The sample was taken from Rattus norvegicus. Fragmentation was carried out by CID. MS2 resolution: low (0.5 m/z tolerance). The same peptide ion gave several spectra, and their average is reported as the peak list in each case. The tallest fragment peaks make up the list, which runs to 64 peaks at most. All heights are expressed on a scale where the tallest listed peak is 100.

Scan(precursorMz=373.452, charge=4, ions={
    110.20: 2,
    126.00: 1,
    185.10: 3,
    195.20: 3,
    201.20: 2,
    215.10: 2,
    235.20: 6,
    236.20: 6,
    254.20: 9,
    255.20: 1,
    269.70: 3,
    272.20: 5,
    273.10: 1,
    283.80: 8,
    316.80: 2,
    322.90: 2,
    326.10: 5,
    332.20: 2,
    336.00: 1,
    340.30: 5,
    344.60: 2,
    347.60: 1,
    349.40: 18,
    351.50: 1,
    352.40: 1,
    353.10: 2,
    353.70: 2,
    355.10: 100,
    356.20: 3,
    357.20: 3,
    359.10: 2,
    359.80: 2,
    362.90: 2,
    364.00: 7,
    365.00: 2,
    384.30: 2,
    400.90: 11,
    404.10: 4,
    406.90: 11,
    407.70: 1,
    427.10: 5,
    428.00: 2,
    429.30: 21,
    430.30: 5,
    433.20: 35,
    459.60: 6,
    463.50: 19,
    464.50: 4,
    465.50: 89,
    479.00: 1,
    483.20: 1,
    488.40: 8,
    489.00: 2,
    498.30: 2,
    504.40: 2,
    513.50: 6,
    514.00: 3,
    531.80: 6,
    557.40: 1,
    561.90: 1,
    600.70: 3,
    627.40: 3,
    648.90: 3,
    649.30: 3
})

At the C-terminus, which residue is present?
P, that is, proline.

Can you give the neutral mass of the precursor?
Applying (m/z − 1.00728) × 4 yields 1489.779 Da.

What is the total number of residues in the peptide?
13 residues in total.

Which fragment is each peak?
272.20 [y2 +RP], 498.30 [y4 +EP], 627.40 [y5 +E], 406.90 [y7++ +GK], 463.50 [y8++ +L], 531.80 [y9++ +H], 355.10 [y9+++], 400.90 [y10+++ +H], 648.90 [y11++ +P], 465.50 [y12+++ +P], 195.20 [b2 +PP], 429.30 [b4 +PH], 283.80 [b5++ +H], 340.30 [b6++ +L], 254.20 [y2-H2O], 488.40 [b9-H2O++], 433.20 [b8++ or y11+++], 430.30 [b4 13C]

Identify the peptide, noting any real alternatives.
PPPHHLGKEEPRP - 99%

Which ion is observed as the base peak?
The peak at m/z 355.10 comes from y9+++, that is, the last 9 residues (HLGKEEPRP), charge 3+.

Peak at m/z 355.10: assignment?
For m/z 355.10, the assignment is y9+++: the last 9 residues (HLGKEEPRP), charge 3+.